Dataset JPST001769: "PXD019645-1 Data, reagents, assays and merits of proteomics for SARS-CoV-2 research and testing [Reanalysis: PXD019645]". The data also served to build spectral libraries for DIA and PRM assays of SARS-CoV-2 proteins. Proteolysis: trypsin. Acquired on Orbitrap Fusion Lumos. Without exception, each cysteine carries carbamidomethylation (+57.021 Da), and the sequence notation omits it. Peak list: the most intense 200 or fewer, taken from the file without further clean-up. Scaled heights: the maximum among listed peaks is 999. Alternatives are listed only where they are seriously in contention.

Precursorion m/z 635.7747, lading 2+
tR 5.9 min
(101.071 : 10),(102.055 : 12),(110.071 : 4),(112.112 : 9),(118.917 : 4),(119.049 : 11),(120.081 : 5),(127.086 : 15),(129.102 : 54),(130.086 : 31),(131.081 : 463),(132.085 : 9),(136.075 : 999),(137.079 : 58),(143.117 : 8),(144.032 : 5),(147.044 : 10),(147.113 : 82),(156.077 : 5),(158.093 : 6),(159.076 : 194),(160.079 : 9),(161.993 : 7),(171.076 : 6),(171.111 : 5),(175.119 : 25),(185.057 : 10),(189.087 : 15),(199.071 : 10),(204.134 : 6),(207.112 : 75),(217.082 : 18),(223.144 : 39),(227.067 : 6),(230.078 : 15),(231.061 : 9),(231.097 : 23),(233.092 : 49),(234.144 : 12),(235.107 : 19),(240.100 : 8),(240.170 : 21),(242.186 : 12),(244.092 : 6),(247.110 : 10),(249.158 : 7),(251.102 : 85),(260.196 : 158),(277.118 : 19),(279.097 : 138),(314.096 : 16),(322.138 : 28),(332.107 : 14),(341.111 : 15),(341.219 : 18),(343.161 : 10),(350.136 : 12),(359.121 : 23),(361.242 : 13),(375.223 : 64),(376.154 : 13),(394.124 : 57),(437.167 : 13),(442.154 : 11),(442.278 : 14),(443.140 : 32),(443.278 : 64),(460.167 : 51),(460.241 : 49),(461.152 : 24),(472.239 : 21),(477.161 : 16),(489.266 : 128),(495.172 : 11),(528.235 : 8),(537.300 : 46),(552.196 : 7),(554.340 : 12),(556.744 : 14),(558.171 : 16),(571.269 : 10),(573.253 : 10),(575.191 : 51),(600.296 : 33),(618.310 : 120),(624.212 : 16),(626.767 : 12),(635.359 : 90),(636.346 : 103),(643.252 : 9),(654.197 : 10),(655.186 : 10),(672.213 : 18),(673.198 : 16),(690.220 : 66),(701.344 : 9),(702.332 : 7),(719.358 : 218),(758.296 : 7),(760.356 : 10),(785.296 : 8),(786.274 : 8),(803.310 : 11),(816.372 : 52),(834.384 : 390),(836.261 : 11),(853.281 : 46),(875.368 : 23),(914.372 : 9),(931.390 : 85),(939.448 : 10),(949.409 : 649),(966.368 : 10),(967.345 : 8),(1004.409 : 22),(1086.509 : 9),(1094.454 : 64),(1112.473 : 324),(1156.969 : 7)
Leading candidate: SAYDDTENDLK
Probability: 99%
Matched intensity: 79%; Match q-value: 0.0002
What each peak is:
y1 147.113
y2 260.196
y3 375.223
y4 489.266
y5 618.310
y6 719.358
y7 834.384
y8 949.409
y9 1112.473
y9++ 556.744
b2 159.076
b3 322.138
b4 437.167
b5 552.196
y1-H2O 129.102
y1-NH3 130.086
y2-H2O 242.186
y4-NH3 472.239
y5-H2O 600.296
y6-H2O 701.344
y6-NH3 702.332
y7-H2O 816.372
y9-H2O 1094.454
a2 131.081
precursor-H2O++ 626.767
int DT-CO 189.087
int DT-H2O 199.071
int AY-CO 207.112
int DT 217.082
int ND 230.078
int DD 231.061
int TE 231.097
int AY 235.107
int EN 244.092
int YD-CO 251.102
int YD 279.097
int DDT-H2O 314.096
int DDT 332.107
int END-H2O 341.111
int NDL 343.161
int AYD 350.136
int END 359.121
int YDD 394.124
int DTEN 460.167
int DDTE 461.152
int YDDT 495.172
E immonium 102.055
Y immonium 136.075
a2 isotope 132.085
Y immonium isotope 137.079
b2 isotope 160.079